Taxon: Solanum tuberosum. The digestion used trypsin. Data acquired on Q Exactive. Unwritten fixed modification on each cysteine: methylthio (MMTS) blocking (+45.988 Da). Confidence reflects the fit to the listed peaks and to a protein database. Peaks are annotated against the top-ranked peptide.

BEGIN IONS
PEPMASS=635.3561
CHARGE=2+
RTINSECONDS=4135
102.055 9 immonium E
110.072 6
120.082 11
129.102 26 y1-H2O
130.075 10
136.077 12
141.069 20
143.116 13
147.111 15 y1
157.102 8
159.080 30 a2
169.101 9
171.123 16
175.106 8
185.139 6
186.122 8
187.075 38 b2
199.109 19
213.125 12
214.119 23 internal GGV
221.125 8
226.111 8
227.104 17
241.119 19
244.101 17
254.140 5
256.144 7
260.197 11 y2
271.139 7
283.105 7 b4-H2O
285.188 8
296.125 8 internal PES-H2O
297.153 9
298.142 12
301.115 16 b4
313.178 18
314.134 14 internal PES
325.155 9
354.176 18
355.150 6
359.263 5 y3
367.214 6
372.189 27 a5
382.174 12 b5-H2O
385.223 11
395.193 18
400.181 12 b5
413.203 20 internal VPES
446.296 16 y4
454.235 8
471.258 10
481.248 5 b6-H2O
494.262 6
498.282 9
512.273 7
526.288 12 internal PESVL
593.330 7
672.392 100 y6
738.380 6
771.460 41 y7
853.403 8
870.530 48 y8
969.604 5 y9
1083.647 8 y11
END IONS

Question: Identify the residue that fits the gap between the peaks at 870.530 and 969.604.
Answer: With a residue mass of 99.068, valine (V) matches the gap of 99.074.

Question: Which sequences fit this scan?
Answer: GEGGVVVPESVLK
Est. probability: 99%
Close rivals: nothing close

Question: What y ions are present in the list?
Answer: y1, y2, y3, y4, y6, y7, y8, y9 and y11.

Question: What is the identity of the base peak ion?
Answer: The signal at m/z 672.392 corresponds to y6, namely the last 6 residues (PESVLK), charge 1+.

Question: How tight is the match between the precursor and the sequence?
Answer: The mass error is 0.0 ppm, as the calculated m/z is 635.3561.